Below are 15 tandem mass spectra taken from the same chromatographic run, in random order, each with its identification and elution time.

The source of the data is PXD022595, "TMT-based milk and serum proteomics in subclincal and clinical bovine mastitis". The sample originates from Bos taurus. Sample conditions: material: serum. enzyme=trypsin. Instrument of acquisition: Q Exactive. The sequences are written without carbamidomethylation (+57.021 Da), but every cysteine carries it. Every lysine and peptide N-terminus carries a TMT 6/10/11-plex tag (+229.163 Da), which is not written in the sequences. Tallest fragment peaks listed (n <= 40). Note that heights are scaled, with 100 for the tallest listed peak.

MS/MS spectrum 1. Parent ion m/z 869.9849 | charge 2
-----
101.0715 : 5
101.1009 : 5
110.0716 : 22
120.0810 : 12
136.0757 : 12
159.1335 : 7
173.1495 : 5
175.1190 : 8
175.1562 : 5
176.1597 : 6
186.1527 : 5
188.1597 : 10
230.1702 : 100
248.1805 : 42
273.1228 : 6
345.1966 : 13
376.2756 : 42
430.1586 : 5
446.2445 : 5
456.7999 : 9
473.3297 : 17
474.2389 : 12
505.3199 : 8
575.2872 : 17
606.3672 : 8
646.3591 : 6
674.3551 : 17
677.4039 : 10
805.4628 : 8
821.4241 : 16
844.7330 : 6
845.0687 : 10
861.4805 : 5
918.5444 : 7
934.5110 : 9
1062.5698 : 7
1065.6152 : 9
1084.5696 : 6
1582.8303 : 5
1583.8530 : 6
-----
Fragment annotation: 376.2756 y1, 505.3199 y2, 606.3672 y3, 677.4039 y4, 805.4628 y5, 918.5444 y6, 1065.6152 y7, 345.1966 b1, 474.2389 b2, 575.2872 b3, 674.3551 b4, 821.4241 b5, 934.5110 b6, 1062.5698 b7, 446.2445 a2, 646.3591 a4, 861.4805 precursor-NH3^2, 101.0715 immonium Q, 120.0810 immonium F, 230.1702 cleaved tag
Proposed peptide: DETVFLQATEK, 99%
tR = 80.7 min

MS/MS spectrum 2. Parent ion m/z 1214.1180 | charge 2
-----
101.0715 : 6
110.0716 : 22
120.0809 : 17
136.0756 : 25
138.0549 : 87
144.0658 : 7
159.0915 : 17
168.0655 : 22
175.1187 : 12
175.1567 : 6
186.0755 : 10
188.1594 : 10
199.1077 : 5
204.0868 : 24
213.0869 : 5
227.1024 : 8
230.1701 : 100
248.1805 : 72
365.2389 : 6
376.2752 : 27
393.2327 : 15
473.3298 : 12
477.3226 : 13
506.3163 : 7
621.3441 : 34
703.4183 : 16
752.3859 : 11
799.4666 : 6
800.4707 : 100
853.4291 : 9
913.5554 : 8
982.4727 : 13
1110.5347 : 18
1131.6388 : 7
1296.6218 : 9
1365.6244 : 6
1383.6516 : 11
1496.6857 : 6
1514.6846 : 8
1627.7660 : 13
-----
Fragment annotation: 376.2752 y1, 477.3226 y2, 703.4183 y4, 800.4707 y5, 913.5554 y6, 393.2327 b1, 506.3163 b2, 621.3441 b3, 752.3859 b4, 853.4291 b5, 982.4727 b6, 1110.5347 b7, 1296.6218 b8, 1383.6516 b9, 1514.6846 b10, 1627.7660 b11, 1365.6244 b9-H2O, 1496.6857 b10-H2O, 365.2389 a1, 199.1077 int(PE-CO), 227.1024 int(PE), 101.0715 immonium Q, 136.0756 immonium Y, 159.0915 immonium W, 230.1701 cleaved tag
Proposed peptide: YLDMTEQWSMLPPETK, 99%
tR = 100.3 min

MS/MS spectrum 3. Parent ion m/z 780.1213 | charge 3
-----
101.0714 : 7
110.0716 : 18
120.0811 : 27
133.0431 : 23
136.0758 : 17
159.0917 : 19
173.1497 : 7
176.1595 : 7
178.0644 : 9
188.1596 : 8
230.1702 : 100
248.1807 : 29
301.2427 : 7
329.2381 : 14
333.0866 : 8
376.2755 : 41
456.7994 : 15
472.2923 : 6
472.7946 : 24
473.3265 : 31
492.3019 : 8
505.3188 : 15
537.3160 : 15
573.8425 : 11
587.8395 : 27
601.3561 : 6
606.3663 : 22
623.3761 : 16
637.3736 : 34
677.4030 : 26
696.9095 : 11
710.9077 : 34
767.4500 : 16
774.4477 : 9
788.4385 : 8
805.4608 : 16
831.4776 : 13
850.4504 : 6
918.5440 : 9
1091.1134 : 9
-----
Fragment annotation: 376.2755 y1, 505.3188 y2, 606.3663 y3, 677.4030 y4, 805.4608 y5, 918.5440 y6, 472.2923 b2, 472.7946 b4^2, 537.3160 b5^2, 587.8395 b6^2, 637.3736 b7^2, 710.9077 b8^2, 767.4500 b9^2, 831.4776 b10^2, 788.4385 y5-NH3, 573.8425 y8-H2O^2, 774.4477 precursor-NH3^3, 101.0714 immonium Q, 120.0811 immonium F, 230.1702 cleaved tag
Proposed peptide: LEKDETVFLQATEK, 99%
tR = 85.3 min

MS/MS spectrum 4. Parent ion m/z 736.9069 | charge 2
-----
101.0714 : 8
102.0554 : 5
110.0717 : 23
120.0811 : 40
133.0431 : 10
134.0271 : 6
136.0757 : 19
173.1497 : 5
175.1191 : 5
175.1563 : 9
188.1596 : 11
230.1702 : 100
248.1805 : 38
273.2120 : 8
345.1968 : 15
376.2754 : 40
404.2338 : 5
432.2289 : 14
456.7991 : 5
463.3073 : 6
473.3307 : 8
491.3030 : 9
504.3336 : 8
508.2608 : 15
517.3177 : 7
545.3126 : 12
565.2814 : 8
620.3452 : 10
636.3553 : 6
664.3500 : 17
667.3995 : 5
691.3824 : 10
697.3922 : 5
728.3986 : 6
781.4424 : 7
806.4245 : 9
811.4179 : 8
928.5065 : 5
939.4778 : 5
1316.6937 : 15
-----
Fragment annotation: 376.2754 y1, 504.3336 y2, 667.3995 y3, 781.4424 y4, 928.5065 y5, 345.1968 b1, 432.2289 b2, 545.3126 b3, 806.4245 b5, 404.2338 a2, 517.3177 a3, 728.3986 precursor-NH3^2, 101.0714 immonium Q, 120.0811 immonium F, 136.0757 immonium Y, 230.1702 cleaved tag
Proposed peptide: DSLFNYQK, 90%
tR = 76.7 min

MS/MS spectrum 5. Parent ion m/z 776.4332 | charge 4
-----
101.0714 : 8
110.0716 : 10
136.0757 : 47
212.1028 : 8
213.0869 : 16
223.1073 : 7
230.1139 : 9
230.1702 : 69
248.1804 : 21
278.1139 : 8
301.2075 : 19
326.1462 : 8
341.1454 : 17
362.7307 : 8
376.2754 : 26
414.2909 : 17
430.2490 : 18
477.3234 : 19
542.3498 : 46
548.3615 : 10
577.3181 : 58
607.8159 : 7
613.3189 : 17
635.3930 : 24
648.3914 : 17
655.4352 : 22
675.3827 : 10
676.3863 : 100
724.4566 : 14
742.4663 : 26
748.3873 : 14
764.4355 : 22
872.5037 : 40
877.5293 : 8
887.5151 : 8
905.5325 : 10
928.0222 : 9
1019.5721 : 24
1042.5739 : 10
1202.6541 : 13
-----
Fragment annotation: 376.2754 y1, 477.3234 y2, 548.3615 y3, 635.3930 y4, 764.4355 y5, 1202.6541 y9, 872.5037 y12^2, 1042.5739 y15^2, 301.2075 b1, 414.2909 b2, 542.3498 b3, 655.4352 b4, 742.4663 b5, 905.5325 b6, 1019.5721 b7, 928.0222 y13-NH3^2, 724.4566 b5-H2O, 887.5151 b6-H2O, 877.5293 a6, 212.1028 int(NP), 213.0869 int(PD), 278.1139 int(YN), 326.1462 int(PNN), 341.1454 int(PDQ), 101.0714 immonium Q, 136.0757 immonium Y, 230.1702 cleaved tag
Proposed peptide: AIQISYNPDQPSKPNNIESATK, 99%
tR = 72.7 min

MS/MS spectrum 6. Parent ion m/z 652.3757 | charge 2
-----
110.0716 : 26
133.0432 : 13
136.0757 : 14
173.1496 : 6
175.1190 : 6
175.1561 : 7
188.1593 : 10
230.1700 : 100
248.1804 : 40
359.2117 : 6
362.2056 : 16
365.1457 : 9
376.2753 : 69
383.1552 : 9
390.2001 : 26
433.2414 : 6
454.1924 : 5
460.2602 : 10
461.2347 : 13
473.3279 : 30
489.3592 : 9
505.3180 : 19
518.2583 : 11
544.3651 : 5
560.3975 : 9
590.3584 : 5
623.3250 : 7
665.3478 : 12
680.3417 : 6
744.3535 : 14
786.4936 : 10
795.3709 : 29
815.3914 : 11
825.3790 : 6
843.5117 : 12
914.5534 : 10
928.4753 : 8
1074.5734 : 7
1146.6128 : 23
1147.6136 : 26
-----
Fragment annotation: 376.2753 y1, 489.3592 y2, 560.3975 y3, 786.4936 y5, 843.5117 y6, 914.5534 y7, 390.2001 b1, 461.2347 b2, 518.2583 b3, 744.3535 b5, 815.3914 b6, 928.4753 b7, 362.2056 a1, 433.2414 a2, 133.0432 immonium C(cam), 230.1700 cleaved tag
Proposed peptide: CAGPEALK, 99%
tR = 59.4 min

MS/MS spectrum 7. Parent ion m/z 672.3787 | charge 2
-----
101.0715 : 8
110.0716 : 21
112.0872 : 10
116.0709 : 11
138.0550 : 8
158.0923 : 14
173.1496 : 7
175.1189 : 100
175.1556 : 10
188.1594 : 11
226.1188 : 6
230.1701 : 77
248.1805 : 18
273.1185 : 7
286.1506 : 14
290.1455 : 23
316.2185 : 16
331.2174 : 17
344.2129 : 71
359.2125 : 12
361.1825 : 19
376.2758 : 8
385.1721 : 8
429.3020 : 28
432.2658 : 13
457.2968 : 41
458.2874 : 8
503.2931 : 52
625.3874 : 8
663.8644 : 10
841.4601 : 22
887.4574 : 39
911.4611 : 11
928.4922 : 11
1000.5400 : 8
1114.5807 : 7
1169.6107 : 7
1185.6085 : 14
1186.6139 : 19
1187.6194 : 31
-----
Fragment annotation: 175.1189 y1, 503.2931 y4, 887.4574 y8, 1000.5400 y9, 344.2129 b1, 457.2968 b2, 625.3874 b4, 841.4601 b6, 928.4922 b7, 158.0923 y1-NH3, 286.1506 y2-NH3, 911.4611 b7-NH3, 316.2185 a1, 429.3020 a2, 663.8644 precursor-NH3^2, 385.1721 int(PATD), 101.0715 immonium Q, 112.0872 immonium R-NH3, 230.1701 cleaved tag
Proposed peptide: NLPATDSIQR, 99%
tR = 58.8 min

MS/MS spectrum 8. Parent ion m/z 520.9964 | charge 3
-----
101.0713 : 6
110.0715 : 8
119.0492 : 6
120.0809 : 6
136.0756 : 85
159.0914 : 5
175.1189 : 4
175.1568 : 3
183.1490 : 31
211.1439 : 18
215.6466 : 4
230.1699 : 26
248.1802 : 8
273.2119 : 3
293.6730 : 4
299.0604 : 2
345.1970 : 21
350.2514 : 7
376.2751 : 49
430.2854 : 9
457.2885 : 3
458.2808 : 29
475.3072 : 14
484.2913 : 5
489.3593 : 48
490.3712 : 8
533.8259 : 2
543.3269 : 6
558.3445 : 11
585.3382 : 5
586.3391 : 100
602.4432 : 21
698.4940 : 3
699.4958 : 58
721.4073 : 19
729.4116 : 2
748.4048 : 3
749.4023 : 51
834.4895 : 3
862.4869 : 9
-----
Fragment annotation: 376.2751 y1, 489.3593 y2, 602.4432 y3, 699.4958 y4, 350.2514 y4^2, 345.1970 b1, 458.2808 b2, 586.3391 b3, 749.4023 b4, 862.4869 b5, 430.2854 a2, 558.3445 a3, 721.4073 a4, 834.4895 a5, 183.1490 int(LP-CO), 211.1439 int(LP), 101.0713 immonium Q, 136.0756 immonium Y, 230.1699 cleaved tag
Proposed peptide: DIQYLPLIK, 99%
tR = 92.9 min

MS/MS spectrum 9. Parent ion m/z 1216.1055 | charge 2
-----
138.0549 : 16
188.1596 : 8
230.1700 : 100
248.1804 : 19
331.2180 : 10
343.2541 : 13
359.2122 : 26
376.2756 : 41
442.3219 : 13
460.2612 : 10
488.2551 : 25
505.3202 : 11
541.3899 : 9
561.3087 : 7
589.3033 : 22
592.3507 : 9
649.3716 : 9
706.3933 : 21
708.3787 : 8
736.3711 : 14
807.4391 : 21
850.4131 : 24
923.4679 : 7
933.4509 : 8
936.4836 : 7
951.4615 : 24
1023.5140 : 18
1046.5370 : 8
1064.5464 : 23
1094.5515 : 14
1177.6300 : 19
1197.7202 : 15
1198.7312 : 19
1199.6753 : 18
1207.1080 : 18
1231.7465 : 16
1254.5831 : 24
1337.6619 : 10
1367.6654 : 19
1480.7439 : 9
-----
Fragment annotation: 376.2756 y1, 505.3202 y2, 592.3507 y3, 649.3716 y4, 706.3933 y5, 807.4391 y6, 936.4836 y7, 1023.5140 y8, 1094.5515 y9, 1254.5831 y10, 1367.6654 y11, 1480.7439 y12, 359.2122 b1, 488.2551 b2, 589.3033 b3, 736.3711 b4, 850.4131 b5, 951.4615 b6, 1064.5464 b7, 1177.6300 b8, 1337.6619 b9, 933.4509 b6-H2O, 1046.5370 b7-H2O, 331.2180 a1, 460.2612 a2, 561.3087 a3, 708.3787 a4, 923.4679 a6, 1207.1080 precursor-H2O^2, 230.1700 cleaved tag
Proposed peptide: EETFNTLLCASETGGSEK, 99%
tR = 86.2 min

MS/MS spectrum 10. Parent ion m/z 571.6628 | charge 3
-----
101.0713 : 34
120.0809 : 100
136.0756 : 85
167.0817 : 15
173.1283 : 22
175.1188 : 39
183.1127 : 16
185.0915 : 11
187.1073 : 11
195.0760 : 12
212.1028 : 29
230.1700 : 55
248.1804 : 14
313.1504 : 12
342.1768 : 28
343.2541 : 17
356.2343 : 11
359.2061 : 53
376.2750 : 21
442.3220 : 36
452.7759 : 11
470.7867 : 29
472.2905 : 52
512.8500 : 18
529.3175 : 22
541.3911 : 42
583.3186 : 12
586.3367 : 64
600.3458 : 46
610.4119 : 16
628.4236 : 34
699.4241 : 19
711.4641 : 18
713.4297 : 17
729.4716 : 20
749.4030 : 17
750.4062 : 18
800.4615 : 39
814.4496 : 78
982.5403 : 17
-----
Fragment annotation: 175.1188 y1, 600.3458 y5, 713.4297 y6, 800.4615 y7, 586.3367 b3, 699.4241 b4, 814.4496 b5, 342.1768 y3-NH3, 583.3186 y5-NH3, 982.5403 b7-H2O, 101.0713 immonium Q, 230.1700 cleaved tag
Proposed peptide: ELNLDVSIQLPSR, 99%
tR = 92.0 min

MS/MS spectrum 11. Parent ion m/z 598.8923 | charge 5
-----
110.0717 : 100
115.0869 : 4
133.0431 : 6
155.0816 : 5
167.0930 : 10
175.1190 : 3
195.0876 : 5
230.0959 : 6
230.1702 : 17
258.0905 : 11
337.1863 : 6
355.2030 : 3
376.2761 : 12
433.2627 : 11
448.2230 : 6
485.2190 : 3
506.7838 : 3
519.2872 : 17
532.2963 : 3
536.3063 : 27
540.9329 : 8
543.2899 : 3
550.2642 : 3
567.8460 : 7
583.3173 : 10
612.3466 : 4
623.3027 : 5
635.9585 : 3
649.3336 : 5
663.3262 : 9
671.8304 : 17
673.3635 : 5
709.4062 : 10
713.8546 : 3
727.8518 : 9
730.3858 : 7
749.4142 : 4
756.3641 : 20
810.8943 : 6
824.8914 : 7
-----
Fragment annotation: 376.2761 y1, 536.3063 y2, 673.3635 y3, 337.1863 y3^2, 730.3858 y4, 543.2899 y7^2, 623.3027 y8^2, 671.8304 y9^2, 448.2230 y9^3, 433.2627 b3^2, 519.2872 b5^2, 583.3173 b6^2, 663.3262 b7^2, 727.8518 b8^2, 756.3641 b9^2, 824.8914 b10^2, 550.2642 b10^3, 635.9585 b12^3, 167.0930 int(GH-CO), 195.0876 int(GH), 230.0959 int(PC-CO), 258.0905 int(PC), 485.2190 int(PCLN), 110.0717 immonium H, 133.0431 immonium C(cam), 230.1702 cleaved tag
Proposed peptide: YKDGDQCEGHPCLNQGHCK, 99%
tR = 52.3 min

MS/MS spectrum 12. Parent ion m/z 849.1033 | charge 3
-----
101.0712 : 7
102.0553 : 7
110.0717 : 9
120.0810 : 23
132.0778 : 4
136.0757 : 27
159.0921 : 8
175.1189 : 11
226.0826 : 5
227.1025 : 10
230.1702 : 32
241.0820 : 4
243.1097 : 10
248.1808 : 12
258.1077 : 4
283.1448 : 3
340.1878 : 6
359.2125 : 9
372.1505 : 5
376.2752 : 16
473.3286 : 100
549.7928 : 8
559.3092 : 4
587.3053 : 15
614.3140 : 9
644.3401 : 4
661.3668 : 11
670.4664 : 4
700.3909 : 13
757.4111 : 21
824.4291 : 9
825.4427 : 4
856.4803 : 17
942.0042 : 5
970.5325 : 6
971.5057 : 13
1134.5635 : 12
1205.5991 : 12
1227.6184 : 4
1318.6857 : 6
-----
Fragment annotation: 175.1189 y1, 661.3668 y5, 824.4291 y6, 971.5057 y7, 1134.5635 y8, 1205.5991 y9, 1318.6857 y10, 359.2125 b1, 587.3053 b3, 700.3909 b4, 757.4111 b5, 856.4803 b6, 1227.6184 b9, 644.3401 y5-NH3, 559.3092 a3, 227.1025 int(PE), 243.1097 int(NQ), 258.1077 int(QE), 340.1878 int(PEL), 372.1505 int(NQE), 101.0712 immonium Q, 102.0553 immonium E, 120.0810 immonium F, 136.0757 immonium Y, 230.1702 cleaved tag
Proposed peptide: EPMIGVNQELAYFYPELFR, 99%
tR = 132.0 min

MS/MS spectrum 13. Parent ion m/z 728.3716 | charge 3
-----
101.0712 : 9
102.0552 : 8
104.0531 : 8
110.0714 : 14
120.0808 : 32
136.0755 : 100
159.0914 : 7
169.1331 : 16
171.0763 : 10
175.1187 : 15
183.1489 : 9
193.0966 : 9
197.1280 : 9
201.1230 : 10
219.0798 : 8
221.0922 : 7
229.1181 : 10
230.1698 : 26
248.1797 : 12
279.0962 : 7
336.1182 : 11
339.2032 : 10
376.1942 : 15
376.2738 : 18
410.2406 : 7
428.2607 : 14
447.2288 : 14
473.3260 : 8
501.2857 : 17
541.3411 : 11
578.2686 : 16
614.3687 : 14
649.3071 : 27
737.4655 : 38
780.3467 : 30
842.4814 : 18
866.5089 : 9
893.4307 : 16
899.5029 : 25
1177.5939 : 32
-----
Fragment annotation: 175.1187 y1, 376.1942 y4, 447.2288 y5, 578.2686 y6, 649.3071 y7, 780.3467 y8, 893.4307 y9, 501.2857 b3, 614.3687 b4, 842.4814 b6, 899.5029 b7, 1177.5939 b9, 193.0966 int(GY-CO), 201.1230 int(ID-CO), 221.0922 int(GY), 229.1181 int(ID), 279.0962 int(YD), 336.1182 int(GYD), 104.0531 immonium M, 136.0755 immonium Y, 230.1698 cleaved tag
Proposed peptide: DGVIDLGYDLLMAMAGGSR, 99%
tR = 134.5 min

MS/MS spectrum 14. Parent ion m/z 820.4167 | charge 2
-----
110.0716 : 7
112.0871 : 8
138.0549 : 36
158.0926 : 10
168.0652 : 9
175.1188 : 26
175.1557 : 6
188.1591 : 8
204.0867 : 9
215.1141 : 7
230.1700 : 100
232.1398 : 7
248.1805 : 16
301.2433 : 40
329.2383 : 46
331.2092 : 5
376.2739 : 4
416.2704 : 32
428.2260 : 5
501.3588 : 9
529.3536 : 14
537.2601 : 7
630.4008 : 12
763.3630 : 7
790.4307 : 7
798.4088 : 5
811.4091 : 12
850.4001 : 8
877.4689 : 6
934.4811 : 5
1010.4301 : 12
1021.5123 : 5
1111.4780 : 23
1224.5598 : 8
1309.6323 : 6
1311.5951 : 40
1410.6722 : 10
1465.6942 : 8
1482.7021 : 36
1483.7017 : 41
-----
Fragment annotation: 175.1188 y1, 232.1398 y2, 331.2092 y3, 763.3630 y8, 850.4001 y9, 1010.4301 y10, 1111.4780 y11, 1224.5598 y12, 1311.5951 y13, 329.2383 b1, 416.2704 b2, 529.3536 b3, 630.4008 b4, 790.4307 b5, 877.4689 b6, 934.4811 b7, 1021.5123 b8, 1309.6323 b11, 158.0926 y1-NH3, 215.1141 y2-NH3, 428.2260 y4-NH3, 301.2433 a1, 501.3588 a3, 811.4091 precursor-H2O^2, 112.0871 immonium R-NH3, 230.1700 cleaved tag
Proposed peptide: VSITCSGSSSNVGR, 99%
tR = 56.9 min

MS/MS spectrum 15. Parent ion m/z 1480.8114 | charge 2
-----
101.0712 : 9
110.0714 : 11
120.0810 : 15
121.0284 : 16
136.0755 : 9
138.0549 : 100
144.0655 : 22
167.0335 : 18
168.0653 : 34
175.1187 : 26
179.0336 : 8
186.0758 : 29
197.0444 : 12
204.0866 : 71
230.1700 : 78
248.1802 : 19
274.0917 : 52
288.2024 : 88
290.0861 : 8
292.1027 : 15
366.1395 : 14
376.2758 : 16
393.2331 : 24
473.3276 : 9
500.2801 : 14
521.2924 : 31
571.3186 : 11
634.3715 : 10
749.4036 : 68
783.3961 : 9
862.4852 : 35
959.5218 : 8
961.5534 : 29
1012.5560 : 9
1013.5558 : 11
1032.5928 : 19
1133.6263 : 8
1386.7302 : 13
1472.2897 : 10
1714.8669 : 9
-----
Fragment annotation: 175.1187 y1, 288.2024 y2, 500.2801 y4, 571.3186 y5, 959.5218 y8, 1386.7302 y12, 393.2331 b1, 521.2924 b2, 634.3715 b3, 749.4036 b4, 862.4852 b5, 961.5534 b6, 1032.5928 b7, 1133.6263 b8, 1472.2897 precursor-NH3^2, 101.0712 immonium Q, 120.0810 immonium F, 136.0755 immonium Y, 230.1700 cleaved tag
Proposed peptide: YQLDLVATLSQLGLQELFQAPDLR, 99%
tR = 136.7 min